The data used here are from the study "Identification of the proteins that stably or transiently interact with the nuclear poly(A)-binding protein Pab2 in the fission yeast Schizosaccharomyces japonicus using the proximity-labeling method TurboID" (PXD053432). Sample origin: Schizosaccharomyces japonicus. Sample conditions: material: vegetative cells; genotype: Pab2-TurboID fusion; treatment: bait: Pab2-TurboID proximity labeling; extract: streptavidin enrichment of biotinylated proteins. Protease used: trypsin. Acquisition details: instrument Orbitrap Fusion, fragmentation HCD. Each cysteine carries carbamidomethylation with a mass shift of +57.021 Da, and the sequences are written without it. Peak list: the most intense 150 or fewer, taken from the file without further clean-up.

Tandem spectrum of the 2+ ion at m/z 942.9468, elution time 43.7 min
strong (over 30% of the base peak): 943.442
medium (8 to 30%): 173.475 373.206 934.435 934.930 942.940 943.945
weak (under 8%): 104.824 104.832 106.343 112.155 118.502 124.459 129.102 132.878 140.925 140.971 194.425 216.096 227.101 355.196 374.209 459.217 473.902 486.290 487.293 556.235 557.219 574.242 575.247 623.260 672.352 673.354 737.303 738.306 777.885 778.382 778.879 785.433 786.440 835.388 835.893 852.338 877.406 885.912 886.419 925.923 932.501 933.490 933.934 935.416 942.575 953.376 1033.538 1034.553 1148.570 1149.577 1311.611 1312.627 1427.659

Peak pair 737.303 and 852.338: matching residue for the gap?
A gap of 115.035 fits aspartate (D), residue mass 115.027.

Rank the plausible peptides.
NTDKDYDTFLGELPEK (firm)

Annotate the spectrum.
y3 at 373.206 | y4 at 486.290 | y6 at 672.352 | y7 at 785.433 | y8 at 932.501 | y9 at 1033.538 | y10 at 1148.570 | y13^2+ at 777.885 | y14^2+ at 835.388 | y15^2+ at 885.912 | b2 at 216.096 | b4 at 459.217 | b5 at 574.242 | b6 at 737.303 | b7 at 852.338 | b8 at 953.376 | y1-18 at 129.102 | y3-18 at 355.196 | y15-17^2+ at 877.406 | b5-18 at 556.235 | b5-17 at 557.219 | prec-18^2+ at 933.934 | prec-17^2+ at 934.435 | prec^2+ at 942.940 | internal-PE at 227.101 | y3 isotope at 374.209 | y4 isotope at 487.293 | b5 isotope at 575.247 | y6 isotope at 673.354 | b6 isotope at 738.306 | y13^2+ isotope at 778.382 | y13^2+ 2nd isotope at 778.879 | y7 isotope at 786.440 | y15^2+ isotope at 886.419 | prec-17^2+ isotope at 934.930 | y10 isotope at 1149.577

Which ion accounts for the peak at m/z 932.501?
The ion y8 accounts for m/z 932.501: the last 8 residues (FLGELPEK), charge 1+.